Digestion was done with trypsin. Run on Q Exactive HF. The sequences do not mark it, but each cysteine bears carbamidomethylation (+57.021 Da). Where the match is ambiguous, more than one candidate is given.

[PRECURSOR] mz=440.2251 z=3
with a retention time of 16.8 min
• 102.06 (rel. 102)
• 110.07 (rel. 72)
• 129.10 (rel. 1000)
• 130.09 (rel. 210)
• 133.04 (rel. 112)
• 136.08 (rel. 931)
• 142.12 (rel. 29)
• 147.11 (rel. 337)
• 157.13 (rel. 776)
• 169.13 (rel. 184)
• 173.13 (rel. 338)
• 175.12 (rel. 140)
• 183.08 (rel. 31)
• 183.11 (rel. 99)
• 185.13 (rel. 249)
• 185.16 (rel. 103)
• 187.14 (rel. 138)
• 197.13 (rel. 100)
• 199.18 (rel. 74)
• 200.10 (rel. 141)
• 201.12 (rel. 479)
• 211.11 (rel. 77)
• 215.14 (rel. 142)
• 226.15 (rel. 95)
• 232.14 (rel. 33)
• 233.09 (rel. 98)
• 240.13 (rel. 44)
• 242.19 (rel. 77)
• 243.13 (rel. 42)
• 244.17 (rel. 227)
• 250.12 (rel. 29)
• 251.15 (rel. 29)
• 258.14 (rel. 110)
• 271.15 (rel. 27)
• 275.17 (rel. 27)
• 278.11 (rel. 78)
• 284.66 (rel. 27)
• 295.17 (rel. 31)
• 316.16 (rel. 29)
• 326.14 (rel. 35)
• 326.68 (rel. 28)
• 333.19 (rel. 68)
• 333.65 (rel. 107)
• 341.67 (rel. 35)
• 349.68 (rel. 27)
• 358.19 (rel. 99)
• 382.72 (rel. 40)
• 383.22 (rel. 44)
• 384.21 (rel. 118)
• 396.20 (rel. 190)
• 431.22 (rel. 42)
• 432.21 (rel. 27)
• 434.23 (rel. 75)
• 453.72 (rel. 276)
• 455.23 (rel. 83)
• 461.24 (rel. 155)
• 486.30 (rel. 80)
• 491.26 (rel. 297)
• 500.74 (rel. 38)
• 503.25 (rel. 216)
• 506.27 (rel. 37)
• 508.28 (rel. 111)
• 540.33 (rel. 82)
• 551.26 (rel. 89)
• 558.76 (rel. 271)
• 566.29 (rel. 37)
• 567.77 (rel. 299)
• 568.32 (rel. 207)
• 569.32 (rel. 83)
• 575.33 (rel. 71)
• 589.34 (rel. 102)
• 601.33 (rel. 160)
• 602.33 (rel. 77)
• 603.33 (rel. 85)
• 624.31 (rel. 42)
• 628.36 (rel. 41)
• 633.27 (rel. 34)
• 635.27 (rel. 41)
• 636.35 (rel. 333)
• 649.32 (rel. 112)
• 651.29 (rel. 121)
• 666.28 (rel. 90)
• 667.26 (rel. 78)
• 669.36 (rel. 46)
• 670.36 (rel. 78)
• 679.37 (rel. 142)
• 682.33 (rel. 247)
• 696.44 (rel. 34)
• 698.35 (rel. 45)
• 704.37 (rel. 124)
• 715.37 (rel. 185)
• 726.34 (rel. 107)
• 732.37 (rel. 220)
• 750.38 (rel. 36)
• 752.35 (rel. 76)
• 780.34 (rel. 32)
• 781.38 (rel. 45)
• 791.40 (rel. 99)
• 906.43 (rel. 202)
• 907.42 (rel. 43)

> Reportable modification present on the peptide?
No, none.

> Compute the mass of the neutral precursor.
Mass (neutral) 1317.653 Da, computed as (m/z − 1.00728) × 3.

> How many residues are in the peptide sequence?
Peptide length = 12 residues.

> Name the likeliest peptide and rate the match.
{"ALEVDSDKTNAR": "99%"}

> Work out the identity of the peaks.
E immonium 102.06 | a2 157.13 | y1 175.12 | b2 185.13 | y5++ 295.17 | y7++ 396.20 | y8++ 453.72 | y4 461.24 | y9++ 503.25 | y10++ 567.77 | y5 589.34 | y11++ 624.31 | y6 704.37 | y7 791.40 | y8 906.43

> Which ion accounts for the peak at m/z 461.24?
m/z 461.24 is y4: the last 4 residues (TNAR), charge 1+.

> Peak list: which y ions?
y1, y4, y5, y6, y7, y8, y9, y10 and y11.

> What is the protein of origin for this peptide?
non-specific serine/threonine protein kinase (A0A7M7T6N7), residues 5973 to 5984; the same sequence is also encoded elsewhere (other genes: 9).